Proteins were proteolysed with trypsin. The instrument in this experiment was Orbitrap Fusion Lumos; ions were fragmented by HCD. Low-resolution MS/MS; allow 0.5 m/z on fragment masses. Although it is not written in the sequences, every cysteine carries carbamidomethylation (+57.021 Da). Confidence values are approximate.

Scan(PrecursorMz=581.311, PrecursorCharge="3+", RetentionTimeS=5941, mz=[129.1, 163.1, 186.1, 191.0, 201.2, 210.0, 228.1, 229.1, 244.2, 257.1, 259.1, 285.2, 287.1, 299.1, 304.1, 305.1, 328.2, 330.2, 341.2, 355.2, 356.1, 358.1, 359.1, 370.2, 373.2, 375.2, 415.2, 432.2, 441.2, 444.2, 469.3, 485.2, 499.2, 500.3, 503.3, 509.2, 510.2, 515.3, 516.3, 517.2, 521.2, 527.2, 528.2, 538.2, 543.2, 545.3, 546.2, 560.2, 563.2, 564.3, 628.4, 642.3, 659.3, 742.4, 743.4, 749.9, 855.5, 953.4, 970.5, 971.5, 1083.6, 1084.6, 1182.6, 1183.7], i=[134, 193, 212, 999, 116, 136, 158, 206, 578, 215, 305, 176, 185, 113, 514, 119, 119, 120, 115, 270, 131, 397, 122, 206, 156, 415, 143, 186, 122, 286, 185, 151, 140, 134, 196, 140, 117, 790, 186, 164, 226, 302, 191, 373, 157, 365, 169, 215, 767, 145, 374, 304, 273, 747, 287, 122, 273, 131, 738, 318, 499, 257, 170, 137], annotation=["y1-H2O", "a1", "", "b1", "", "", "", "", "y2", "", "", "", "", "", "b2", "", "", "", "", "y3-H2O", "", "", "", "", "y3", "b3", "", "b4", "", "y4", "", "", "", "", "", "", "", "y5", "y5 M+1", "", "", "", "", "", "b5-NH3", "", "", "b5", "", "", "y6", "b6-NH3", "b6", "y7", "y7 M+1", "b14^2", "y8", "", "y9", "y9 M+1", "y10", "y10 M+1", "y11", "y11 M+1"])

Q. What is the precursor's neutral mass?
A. 1740.911 Da, which is the difference m/z − 1.00728 multiplied by 3.

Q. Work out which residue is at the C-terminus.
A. Lysine, symbol K.

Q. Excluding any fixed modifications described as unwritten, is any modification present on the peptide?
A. Yes. Mods: carbamylation on the N-terminus and oxidation on M1.

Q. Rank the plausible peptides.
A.
#1 (+43.01)-M(+15.99)IAGQVLDINLAAEPK (90%)

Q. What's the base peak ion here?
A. m/z 191.0 = b1; the first residue (M), charge 1+.

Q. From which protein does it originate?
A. Heterogeneous nuclear ribonucleoproteins C1/C2 (HNRNPC, P07910), residues 74 to 89.

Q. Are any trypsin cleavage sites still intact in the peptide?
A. None.

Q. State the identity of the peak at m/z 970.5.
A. m/z 970.5 is identified as y9, representing the last 9 residues (DINLAAEPK), charge 1+.